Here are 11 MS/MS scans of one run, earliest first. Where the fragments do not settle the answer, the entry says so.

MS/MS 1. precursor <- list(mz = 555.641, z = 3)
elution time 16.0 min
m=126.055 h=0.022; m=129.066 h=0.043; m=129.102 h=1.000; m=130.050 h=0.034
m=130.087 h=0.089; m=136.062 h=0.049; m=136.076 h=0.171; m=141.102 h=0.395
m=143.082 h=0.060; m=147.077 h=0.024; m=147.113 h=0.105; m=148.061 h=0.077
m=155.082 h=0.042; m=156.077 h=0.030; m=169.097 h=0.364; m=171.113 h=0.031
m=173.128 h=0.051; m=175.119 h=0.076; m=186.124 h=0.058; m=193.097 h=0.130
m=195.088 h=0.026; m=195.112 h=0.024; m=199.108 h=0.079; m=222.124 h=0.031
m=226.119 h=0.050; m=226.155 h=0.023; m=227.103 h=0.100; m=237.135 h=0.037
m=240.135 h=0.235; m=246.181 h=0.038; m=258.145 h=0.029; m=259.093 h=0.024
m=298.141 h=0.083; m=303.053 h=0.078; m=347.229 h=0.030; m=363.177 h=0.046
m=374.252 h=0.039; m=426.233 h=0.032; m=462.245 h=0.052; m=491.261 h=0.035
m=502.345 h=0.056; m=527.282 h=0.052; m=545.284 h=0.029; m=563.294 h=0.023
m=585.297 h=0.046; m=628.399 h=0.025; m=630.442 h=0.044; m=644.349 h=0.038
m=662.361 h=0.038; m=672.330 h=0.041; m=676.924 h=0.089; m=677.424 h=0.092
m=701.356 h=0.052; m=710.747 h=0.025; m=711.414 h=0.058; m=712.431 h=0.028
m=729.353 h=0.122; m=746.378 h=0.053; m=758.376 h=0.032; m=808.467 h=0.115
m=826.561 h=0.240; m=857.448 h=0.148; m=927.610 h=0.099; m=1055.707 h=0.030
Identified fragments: 129.10 y1-H2O; 130.09 y1-NH3; 147.11 y1; 171.11 b2; 246.18 y2; 347.23 y3; 585.30 b5; 672.33 b6; 701.36 a7; 711.41 y7; 729.35 b7; 808.47 y8; 857.45 b8
Top candidate: VAREESGKPGAHVTVK [99%]
Modifications: none
Observed mass: 1663.901 Da
Cleavage: one end was not made by the enzyme

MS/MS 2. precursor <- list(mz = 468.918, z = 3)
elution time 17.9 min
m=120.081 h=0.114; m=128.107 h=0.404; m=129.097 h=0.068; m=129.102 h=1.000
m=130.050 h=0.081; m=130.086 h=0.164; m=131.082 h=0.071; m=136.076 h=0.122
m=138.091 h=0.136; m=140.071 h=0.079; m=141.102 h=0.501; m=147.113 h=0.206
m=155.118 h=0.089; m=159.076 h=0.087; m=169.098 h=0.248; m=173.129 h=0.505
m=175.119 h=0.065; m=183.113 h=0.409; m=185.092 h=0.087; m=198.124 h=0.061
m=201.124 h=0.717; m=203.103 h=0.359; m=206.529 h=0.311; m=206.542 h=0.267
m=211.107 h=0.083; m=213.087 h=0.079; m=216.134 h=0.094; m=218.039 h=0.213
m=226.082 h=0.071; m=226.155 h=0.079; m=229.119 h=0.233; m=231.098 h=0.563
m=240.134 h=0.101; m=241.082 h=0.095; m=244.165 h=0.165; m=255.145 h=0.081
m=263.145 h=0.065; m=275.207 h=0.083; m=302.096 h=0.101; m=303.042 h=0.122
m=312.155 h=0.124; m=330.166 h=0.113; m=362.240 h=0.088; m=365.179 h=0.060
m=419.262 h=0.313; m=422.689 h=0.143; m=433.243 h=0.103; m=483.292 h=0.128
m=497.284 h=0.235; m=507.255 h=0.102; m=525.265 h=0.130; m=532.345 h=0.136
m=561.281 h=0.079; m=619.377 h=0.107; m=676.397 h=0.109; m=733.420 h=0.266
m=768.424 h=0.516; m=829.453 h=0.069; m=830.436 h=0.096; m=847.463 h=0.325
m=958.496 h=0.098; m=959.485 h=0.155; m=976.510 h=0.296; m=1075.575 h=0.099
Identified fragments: 129.10 y1-H2O; 130.09 y1-NH3; 147.11 y1; 173.13 a2; 183.11 b2-H2O; 201.12 b2; 275.21 y2; 312.16 b3-H2O; 330.17 b3; 362.24 y3; 419.26 y4; 532.35 y5; 619.38 y6; 676.40 y7; 733.42 y8; 829.45 y9-H2O; 830.44 y9-NH3; 847.46 y9; 958.50 y10-H2O; 959.49 y10-NH3; 976.51 y10; 1075.58 y11
Top candidate: VTEVENGGSLGSKK [99%]
Modifications: none
Observed mass: 1403.732 Da
Cleavage: one end was not made by the enzyme

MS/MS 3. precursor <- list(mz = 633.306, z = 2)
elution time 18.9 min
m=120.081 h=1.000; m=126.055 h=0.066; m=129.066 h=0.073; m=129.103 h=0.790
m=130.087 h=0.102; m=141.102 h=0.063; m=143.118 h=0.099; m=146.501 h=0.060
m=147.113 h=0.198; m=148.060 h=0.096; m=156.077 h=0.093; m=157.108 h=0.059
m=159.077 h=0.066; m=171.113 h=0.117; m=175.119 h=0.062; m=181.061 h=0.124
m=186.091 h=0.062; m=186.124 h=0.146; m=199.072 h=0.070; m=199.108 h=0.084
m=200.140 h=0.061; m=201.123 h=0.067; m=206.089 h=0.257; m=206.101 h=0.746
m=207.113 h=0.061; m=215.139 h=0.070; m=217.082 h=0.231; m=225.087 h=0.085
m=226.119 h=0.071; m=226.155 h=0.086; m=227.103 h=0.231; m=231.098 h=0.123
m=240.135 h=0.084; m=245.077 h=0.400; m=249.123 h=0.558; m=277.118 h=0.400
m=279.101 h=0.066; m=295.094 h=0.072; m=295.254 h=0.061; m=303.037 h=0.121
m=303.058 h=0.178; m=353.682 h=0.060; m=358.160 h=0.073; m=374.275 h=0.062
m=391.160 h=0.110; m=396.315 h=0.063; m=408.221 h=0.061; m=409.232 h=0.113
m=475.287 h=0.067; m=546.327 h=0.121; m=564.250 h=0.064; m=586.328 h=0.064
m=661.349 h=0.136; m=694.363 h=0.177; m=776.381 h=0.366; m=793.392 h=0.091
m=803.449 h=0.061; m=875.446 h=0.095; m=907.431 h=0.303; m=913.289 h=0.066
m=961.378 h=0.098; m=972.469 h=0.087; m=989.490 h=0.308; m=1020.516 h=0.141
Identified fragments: 120.08 immonium F; 129.10 y1-H2O; 130.09 y1-NH3; 147.11 y1; 200.14 y2-H2O; 201.12 y2-NH3; 249.12 a2; 277.12 b2; 391.16 b3; 475.29 y4; 546.33 y5; 661.35 y6; 776.38 y7; 875.45 y8; 972.47 y9-NH3; 989.49 y9
Top candidate: FENVDDAKEAK [99%]
Modifications: none
Observed mass: 1264.597 Da
Cleavage: one end was not made by the enzyme

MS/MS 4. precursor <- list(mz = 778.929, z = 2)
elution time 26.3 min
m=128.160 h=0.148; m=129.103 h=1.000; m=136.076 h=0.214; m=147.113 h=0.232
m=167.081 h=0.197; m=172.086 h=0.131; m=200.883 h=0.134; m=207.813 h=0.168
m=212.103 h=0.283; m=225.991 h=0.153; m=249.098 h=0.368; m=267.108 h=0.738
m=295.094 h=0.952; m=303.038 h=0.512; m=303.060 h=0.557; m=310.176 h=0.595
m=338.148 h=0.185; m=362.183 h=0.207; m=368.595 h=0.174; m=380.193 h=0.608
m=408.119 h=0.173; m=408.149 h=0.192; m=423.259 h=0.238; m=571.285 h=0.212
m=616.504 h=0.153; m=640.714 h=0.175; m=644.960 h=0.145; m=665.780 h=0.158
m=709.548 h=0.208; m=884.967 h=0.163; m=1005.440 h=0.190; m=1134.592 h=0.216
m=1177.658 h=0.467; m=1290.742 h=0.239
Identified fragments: 129.10 y1-H2O; 136.08 immonium Y; 147.11 y1; 249.10 b2-H2O; 267.11 b2; 310.18 y2; 362.18 b3-H2O; 380.19 b3; 423.26 y3; 1134.59 b10; 1177.66 y10; 1290.74 y11
Top candidate: EHLAKQDAQILYK [90%]
Modifications: none
Observed mass: 1555.843 Da
Cleavage: one end was not made by the enzyme

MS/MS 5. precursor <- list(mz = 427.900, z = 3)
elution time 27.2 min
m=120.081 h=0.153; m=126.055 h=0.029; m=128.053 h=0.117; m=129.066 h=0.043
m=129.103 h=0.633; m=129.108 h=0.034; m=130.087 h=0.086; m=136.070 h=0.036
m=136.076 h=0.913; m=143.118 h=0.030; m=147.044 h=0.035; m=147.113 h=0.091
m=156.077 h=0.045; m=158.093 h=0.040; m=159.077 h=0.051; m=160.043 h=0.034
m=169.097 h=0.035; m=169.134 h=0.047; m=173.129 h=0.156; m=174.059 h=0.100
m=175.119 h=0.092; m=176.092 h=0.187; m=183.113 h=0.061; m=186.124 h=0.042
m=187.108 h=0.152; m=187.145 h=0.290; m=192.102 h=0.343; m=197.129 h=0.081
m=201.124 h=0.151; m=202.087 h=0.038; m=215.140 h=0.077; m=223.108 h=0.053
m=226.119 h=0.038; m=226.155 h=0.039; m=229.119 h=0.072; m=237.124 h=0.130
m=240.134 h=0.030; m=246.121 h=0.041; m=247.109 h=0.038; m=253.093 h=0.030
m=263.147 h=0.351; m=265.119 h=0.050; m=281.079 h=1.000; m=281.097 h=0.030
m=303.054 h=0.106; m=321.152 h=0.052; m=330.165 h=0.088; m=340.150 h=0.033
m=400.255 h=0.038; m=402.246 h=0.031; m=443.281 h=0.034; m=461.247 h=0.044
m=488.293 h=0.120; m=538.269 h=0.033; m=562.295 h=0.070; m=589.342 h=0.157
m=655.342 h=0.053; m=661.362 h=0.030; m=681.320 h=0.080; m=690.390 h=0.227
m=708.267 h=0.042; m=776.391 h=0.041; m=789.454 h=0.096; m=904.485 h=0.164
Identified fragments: 129.10 y1-H2O; 130.09 y1-NH3; 136.08 immonium Y; 147.11 y1; 237.12 a2; 247.11 b2-H2O; 265.12 b2; 330.17 internal-TLD; 488.29 y4; 589.34 y5; 690.39 y6; 789.45 y7; 904.49 y8
Top candidate: YTLDVTTGQRK [99%]
Modifications: none
Observed mass: 1280.678 Da
Cleavage: one end was not made by the enzyme

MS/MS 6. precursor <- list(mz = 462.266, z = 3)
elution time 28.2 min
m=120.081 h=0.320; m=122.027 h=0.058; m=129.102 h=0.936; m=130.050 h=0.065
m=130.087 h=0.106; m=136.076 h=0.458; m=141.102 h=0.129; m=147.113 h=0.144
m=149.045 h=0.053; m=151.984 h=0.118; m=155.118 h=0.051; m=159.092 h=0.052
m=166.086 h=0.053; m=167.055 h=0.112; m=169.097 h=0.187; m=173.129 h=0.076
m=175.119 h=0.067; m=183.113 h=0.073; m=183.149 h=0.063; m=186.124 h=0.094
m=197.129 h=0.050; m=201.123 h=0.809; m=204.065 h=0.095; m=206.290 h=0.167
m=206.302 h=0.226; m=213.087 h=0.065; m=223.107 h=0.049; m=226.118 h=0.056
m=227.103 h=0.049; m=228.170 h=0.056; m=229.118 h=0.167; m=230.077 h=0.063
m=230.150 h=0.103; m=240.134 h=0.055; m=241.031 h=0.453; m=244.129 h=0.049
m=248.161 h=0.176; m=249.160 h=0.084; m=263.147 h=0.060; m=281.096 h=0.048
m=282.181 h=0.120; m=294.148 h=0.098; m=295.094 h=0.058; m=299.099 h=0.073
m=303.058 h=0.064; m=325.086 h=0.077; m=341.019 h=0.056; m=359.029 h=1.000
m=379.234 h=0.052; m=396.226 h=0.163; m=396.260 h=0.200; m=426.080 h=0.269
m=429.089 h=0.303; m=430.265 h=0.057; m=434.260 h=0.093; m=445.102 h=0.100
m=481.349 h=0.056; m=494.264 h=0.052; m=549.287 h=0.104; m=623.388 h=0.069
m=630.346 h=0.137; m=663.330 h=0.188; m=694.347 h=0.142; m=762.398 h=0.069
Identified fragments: 129.10 y1-H2O; 130.09 y1-NH3; 147.11 y1; 228.17 b2; 230.15 y2-H2O; 248.16 y2; 379.23 b4-NH3; 396.26 b4; 434.26 y4; 549.29 y5; 623.39 b6; 663.33 y6; 762.40 y7
Top candidate: KVPAINVNDSVTK [90%]
Modifications: none
Observed mass: 1383.776 Da
Cleavage: one end was not made by the enzyme

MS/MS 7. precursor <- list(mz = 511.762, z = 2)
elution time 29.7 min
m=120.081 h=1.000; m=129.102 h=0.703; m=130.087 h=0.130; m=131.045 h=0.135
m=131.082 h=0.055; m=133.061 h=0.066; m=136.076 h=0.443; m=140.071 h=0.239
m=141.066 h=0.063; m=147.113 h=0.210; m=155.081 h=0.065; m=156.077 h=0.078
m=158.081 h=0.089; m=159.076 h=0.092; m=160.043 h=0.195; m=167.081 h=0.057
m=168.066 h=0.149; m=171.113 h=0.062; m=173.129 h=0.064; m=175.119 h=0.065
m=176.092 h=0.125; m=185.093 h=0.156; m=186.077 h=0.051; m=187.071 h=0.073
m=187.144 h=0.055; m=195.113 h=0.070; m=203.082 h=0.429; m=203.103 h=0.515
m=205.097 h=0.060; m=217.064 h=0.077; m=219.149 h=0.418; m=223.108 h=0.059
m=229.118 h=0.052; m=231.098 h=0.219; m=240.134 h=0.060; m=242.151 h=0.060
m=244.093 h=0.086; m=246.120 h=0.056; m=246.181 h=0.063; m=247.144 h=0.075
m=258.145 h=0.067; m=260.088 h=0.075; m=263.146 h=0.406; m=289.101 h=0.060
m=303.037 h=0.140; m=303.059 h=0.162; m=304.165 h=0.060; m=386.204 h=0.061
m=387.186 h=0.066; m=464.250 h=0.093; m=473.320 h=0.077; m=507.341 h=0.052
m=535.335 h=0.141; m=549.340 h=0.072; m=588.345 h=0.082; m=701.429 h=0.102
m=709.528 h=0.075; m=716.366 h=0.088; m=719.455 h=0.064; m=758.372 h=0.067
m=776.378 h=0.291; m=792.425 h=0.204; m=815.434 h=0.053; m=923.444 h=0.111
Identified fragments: 120.08 immonium F; 129.10 y1-H2O; 130.09 y1-NH3; 147.11 y1; 219.15 a2; 247.14 b2; 258.15 y2-H2O; 260.09 internal-GSD; 304.17 b3; 386.20 y3-H2O; 387.19 y3-NH3; 758.37 y7-H2O; 776.38 y7; 923.44 y8
Top candidate: VFGSDLQEK [98%]
Modifications: none
Observed mass: 1021.509 Da
Cleavage: one end was not made by the enzyme

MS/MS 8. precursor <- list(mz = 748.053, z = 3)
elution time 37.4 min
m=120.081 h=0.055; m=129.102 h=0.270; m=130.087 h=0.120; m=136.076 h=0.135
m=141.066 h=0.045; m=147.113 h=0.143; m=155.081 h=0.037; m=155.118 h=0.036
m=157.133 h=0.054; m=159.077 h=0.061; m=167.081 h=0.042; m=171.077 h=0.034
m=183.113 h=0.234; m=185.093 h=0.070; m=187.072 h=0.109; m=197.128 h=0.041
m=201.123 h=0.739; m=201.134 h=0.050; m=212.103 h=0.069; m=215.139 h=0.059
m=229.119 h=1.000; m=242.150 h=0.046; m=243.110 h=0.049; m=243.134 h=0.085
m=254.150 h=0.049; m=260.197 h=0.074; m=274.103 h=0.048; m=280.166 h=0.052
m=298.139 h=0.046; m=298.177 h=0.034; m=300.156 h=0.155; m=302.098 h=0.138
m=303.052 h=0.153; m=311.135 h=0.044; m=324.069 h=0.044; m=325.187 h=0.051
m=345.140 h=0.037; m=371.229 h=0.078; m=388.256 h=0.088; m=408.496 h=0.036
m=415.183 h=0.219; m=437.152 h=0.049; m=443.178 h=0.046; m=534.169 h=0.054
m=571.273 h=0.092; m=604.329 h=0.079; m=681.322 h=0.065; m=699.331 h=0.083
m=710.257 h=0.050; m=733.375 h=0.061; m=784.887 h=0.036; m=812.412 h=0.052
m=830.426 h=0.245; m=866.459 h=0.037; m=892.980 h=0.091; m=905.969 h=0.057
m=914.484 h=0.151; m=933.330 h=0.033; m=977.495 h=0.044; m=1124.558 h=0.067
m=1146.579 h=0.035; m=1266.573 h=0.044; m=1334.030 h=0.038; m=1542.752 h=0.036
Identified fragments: 129.10 y1-H2O; 130.09 y1-NH3; 147.11 y1; 159.08 internal-DA-CO; 167.08 internal-PS-H2O; 185.09 internal-PS; 187.07 internal-DA; 201.12 a2; 215.14 internal-LQ[Deamidated]-CO; 229.12 b2; 242.15 internal-QI; 243.13 internal-LQ[Deamidated]; 260.20 y2; 280.17 internal-PSL-H2O; 298.18 internal-PSL; 300.16 b3; 302.10 internal-DAD; 345.14 internal-SEQ; 371.23 y3-NH3; 388.26 y3; 415.18 b4; 604.33 y5; 733.38 y6; 905.97 y15-NH3²⁺; 914.48 y15²⁺; 1146.58 y9
Top candidate: LDADPSLQ[Deamidated]RVRQEESEQIK [70%]; LDADPSLQRVRQ[Deamidated]EESEQIK [20%]
Observed mass: 2241.137 Da

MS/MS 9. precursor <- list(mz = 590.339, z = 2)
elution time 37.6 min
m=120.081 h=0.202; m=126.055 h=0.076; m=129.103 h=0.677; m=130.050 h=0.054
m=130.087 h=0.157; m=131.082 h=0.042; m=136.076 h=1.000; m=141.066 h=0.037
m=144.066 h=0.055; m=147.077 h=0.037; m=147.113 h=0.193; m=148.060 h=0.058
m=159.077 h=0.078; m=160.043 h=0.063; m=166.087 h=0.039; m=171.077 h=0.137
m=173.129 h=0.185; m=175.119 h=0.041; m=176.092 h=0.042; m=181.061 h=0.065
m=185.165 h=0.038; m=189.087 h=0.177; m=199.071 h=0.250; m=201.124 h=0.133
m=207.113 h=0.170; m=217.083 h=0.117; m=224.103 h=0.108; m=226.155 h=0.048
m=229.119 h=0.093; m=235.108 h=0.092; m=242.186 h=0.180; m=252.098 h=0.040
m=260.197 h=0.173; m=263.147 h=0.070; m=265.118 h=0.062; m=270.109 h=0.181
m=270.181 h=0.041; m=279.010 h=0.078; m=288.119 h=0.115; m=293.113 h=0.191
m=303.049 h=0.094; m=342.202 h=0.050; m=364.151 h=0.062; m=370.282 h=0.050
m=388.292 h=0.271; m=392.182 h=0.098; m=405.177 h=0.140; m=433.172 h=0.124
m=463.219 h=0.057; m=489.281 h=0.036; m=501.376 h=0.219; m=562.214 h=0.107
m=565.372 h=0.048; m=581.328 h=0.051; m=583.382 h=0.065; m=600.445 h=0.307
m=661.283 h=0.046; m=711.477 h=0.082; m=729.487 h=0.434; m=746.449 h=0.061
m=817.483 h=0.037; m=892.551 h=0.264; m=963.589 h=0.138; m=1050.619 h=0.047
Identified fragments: 129.10 y1-H2O; 130.09 y1-NH3; 131.08 internal-SA-CO; 136.08 immonium Y; 141.07 internal-SA-H2O; 147.11 y1; 159.08 internal-SA; 189.09 a2; 199.07 b2-H2O; 201.12 internal-EV-CO; 207.11 internal-AY-CO; 217.08 b2; 229.12 internal-EV; 235.11 internal-AY; 242.19 y2-H2O; 260.20 y2; 265.12 internal-YE-CO; 270.11 b3-H2O; 288.12 b3; 293.11 internal-YE; 342.20 internal-EVI; 364.15 internal-AYE; 370.28 y3-H2O; 388.29 y3; 392.18 internal-YEV; 433.17 b4-H2O; 463.22 internal-AYEV; 501.38 y4; 562.21 b5-H2O; 581.33 prec-H2O²⁺; 600.45 y5; 661.28 b6-H2O; 711.48 y6-H2O; 729.49 y6; 892.55 y7; 963.59 y8; 1050.62 y9
Top candidate: ESAYEVIKLK [99%]
Modifications: none
Observed mass: 1178.663 Da
Cleavage: one end was not made by the enzyme

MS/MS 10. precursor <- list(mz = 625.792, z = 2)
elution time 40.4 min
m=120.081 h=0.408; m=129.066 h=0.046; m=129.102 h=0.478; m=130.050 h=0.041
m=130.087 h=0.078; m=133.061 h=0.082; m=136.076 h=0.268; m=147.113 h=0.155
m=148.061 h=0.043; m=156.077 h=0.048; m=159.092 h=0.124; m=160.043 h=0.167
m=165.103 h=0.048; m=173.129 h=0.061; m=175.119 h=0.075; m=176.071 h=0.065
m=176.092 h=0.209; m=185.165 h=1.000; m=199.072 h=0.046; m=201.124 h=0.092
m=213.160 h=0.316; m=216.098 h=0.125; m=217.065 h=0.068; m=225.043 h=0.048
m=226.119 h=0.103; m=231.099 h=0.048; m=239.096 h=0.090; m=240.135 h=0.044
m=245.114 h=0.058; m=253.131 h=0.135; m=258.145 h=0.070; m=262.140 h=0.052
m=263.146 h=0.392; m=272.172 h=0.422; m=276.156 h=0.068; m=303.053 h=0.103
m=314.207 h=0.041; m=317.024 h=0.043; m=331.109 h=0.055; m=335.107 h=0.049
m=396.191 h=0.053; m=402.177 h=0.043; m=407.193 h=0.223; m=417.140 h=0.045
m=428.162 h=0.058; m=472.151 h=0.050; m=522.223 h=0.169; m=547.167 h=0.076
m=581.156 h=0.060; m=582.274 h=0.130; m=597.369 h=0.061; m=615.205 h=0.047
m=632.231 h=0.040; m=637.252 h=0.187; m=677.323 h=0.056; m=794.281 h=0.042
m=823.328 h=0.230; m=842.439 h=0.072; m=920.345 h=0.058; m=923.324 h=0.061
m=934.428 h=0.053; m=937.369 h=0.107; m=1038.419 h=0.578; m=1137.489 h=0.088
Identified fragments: 129.10 y1-H2O; 130.09 y1-NH3; 147.11 y1; 159.09 immonium W; 173.13 internal-VT-CO; 185.17 a2; 201.12 internal-VT; 213.16 b2; 216.10 internal-TN; 258.15 y2-H2O; 276.16 y2; 314.21 b3; 402.18 internal-TNW; 407.19 y3; 417.14 internal-WDD; 522.22 y4; 637.25 y5; 823.33 y6; 920.35 y7-NH3; 937.37 y7; 1038.42 y8; 1137.49 y9
Top candidate: IVTNWDDMEK [99%]
Modifications: none
Observed mass: 1249.569 Da
Cleavage: one end was not made by the enzyme

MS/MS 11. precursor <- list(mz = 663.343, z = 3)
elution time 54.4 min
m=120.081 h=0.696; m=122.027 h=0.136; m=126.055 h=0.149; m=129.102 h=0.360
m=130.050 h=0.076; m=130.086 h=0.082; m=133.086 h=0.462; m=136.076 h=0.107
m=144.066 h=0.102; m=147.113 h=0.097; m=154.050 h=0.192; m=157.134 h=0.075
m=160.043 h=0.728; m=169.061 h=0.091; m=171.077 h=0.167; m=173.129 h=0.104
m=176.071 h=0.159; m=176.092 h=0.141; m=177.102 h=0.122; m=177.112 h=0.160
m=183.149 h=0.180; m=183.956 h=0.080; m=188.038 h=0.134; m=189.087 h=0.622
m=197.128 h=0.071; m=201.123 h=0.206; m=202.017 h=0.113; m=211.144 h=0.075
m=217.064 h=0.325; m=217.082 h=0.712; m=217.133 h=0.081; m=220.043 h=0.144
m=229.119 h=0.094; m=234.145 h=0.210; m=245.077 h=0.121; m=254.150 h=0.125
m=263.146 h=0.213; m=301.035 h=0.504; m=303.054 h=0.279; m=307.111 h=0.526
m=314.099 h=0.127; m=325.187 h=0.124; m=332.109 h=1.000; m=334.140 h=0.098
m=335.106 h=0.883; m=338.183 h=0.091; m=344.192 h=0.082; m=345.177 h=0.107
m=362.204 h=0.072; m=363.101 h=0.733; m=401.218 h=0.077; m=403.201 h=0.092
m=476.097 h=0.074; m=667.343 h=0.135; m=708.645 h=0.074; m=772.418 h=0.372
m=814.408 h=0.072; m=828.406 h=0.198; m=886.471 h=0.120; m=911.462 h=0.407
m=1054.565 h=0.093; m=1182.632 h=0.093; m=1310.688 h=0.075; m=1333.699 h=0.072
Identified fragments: 129.10 y1-H2O; 130.09 y1-NH3; 147.11 y1; 189.09 a2; 217.08 b2; 234.15 y2; 314.10 b3-H2O; 325.19 internal-PLN; 332.11 b3; 344.19 y3-H2O; 345.18 y3-NH3; 362.20 y3; 667.34 y11²⁺; 772.42 y13²⁺; 886.47 y15²⁺; 1333.70 y11
Top candidate: SEDLPLNISREMLQQSK [90%]
Modifications: none
Observed mass: 1987.007 Da
Cleavage: one end was not made by the enzyme

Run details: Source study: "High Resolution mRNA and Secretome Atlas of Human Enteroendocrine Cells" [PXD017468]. Material from Homo sapiens was analysed. Human gut organoids were induced to form enteroendocrine cells by transient NEUROG3 expression to map the hormones and peptides these cells secrete. Conditioned media from forskolin-stimulated organoids were split by a 10 kDa filter, and the endogenous peptide filtrate was analysed by LC-MS. Ileal enteroendocrine organoid secretomes are compared with control organoids in triplicate. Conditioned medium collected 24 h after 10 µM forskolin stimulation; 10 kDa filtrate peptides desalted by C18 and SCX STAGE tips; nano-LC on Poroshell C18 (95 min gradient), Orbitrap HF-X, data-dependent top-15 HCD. Sample conditions: material: organoid conditioned medium; treatment: forskolin; dose: 10 µM; time: 24 h secretion after 5 days differentiation; extract: 10 kDa filtrate, endogenous peptides. Protein cleavage by trypsin. Fragmentation technique: HCD.